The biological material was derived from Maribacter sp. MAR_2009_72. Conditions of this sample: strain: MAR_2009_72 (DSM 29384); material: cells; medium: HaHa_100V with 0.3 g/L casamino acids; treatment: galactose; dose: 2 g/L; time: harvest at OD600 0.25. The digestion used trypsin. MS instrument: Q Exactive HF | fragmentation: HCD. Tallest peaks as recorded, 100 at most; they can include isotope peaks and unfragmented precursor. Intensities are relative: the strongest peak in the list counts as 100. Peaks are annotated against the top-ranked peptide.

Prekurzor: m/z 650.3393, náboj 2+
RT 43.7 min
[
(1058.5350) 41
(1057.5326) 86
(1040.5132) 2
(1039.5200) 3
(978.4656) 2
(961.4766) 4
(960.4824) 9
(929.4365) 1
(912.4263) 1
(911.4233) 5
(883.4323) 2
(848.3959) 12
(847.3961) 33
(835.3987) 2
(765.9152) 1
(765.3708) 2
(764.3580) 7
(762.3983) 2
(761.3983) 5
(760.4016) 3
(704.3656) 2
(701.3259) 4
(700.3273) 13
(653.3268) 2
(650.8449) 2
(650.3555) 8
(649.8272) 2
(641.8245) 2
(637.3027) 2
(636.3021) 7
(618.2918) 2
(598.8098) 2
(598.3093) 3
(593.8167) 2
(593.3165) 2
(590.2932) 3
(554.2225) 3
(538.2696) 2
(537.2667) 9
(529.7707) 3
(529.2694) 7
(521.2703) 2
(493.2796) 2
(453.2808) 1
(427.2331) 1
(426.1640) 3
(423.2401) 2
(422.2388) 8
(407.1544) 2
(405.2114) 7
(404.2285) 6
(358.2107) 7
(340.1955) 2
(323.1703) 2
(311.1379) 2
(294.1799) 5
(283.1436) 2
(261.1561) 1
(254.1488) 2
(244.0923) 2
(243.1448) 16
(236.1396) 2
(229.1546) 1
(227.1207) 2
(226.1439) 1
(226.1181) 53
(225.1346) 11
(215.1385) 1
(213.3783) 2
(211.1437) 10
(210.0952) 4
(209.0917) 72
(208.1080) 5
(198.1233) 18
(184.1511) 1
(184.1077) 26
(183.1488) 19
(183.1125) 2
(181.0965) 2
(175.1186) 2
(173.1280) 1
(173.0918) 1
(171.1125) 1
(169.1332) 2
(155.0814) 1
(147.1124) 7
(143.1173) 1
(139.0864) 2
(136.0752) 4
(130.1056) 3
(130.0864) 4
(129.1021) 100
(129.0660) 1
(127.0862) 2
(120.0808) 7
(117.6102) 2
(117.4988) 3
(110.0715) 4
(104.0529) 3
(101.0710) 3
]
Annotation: 101.0710 is imm(Q); 120.0808 is imm(F); 129.1021 is y1-H2O; 130.0864 is y1-NH3; 130.1056 is y1-H2O isotope; 136.0752 is imm(Y); 147.1124 is y1; 183.1488 is PI-CO internal; 184.1511 is PI-CO internal isotope; 211.1437 is PI internal; 225.1346 is b2-H2O; 226.1181 is b2-NH3; 227.1207 is b2-NH3 isotope; 243.1448 is b2; 244.0923 is DQ internal; 283.1436 is FY-CO internal; 294.1799 is y2; 311.1379 is FY internal; 323.1703 is b3-NH3; 340.1955 is b3; 358.2107 is PIF internal; 404.2285 is y3-H2O; 405.2114 is y3-NH3; 407.1544 is YDQ internal; 422.2388 is y3; 423.2401 is y3 isotope; 426.1640 is FYD internal; 453.2808 is b4; 521.2703 is PIFY internal; 529.2694 is y8++; 529.7707 is y8++ isotope; 537.2667 is y4; 538.2696 is y4 isotope; 554.2225 is FYDQ internal; 593.3165 is y9++; 593.8167 is y9++ isotope; 636.3021 is PIFYD internal; 637.3027 is PIFYD internal isotope; 641.8245 is precursor-NH3++; 700.3273 is y5; 701.3259 is y5 isotope; 764.3580 is PIFYDQ internal; 847.3961 is y6; 848.3959 is y6 isotope; 960.4824 is y7; 1039.5200 is y8-H2O; 1057.5326 is y8; 1058.5350 is y8 isotope
Likeliest peptide: NKPIFYDQFK
ID confidence: 99%
Alternatives: none in contention
Mass error: -1.4 ppm
Matched intensity: 70%
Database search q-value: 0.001
Residues whose order the peaks leave open: none